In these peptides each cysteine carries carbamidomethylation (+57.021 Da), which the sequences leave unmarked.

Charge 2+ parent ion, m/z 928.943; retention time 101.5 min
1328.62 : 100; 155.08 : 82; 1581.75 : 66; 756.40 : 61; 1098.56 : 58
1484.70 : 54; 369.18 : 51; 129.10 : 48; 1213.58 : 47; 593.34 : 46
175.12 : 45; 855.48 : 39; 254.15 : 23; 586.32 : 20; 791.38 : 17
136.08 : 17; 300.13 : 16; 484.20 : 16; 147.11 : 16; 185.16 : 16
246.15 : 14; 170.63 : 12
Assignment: GAFPGVDDNEVYSFLAR - 99%
Modifications: none
Formula: C84H121N21O27
Order taken from the database: G1-F3, G5-V6, N9-E10, S13-L15
Ions assigned:
136.08 → imm. Y
155.08 → int PG
175.12 → y1
246.15 → y2
254.15 → int PGV
369.18 → int PGVD
484.20 → int PGVDD
593.34 → y5
756.40 → y6
791.38 → y14^2+
855.48 → y7
1098.56 → y9
1213.58 → y10
1328.62 → y11
1484.70 → y13
1581.75 → y14

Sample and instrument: This sample is of Microbacterium sp. origin. Recorded for this sample: strain: HG3. Peptides were generated by digestion with trypsin. The spectra were recorded on Q Exactive HF.